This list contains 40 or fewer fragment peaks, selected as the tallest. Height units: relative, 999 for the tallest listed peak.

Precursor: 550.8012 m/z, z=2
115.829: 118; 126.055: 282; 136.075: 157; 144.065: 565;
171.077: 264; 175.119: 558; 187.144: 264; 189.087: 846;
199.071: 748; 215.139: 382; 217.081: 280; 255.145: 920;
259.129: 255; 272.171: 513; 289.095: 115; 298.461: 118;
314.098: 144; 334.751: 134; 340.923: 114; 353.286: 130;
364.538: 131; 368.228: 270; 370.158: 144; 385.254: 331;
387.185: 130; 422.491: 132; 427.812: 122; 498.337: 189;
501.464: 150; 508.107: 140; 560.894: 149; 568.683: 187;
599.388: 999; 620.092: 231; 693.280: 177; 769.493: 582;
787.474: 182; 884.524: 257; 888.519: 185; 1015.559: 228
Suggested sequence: DTDGLTILPR (confident, 99%)
Chemical formula: C47H81N13O17; Theoretical neutral mass: 1099.5873 Da; Mass error: +0.5 ppm; Intensity explained: 63%; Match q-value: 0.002; Taxon: Mytilus galloprovincialis; Measured neutral mass: 1099.588 Da; Order not shown by the fragments: D1-T2, G4-L5
Assigned peaks: 175.12 (y1); 187.14 (LT-CO internal); 189.09 (a2); 199.07 (b2-H2O); 215.14 (LT internal); 217.08 (b2); 255.15 (y2-NH3); 272.17 (y2); 314.10 (b3-H2O); 368.23 (y3-NH3); 385.25 (y3); 387.19 (TDGL internal); 498.34 (y4); 599.39 (y5); 769.49 (y7); 884.52 (y8)

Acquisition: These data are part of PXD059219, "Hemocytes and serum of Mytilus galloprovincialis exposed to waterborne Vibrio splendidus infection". The material is from Mytilus galloprovincialis. Mediterranean mussels were challenged with waterborne Vibrio splendidus for 24 hours and hemolymph proteomes were compared with unchallenged controls. Hemocytes and serum were analysed separately, each as a TMT 10-plex of 5 control and 5 infected pools, fractionated into 8 high-pH fractions. Recorded for this sample: run type: fraction series; material: hemocytes; tmt mix: 5 control and 5 Vibrio splendidus infected pools; fraction: high pH fraction 1. The protease here was trypsin. Acquisition was done on LTQ Orbitrap Elite.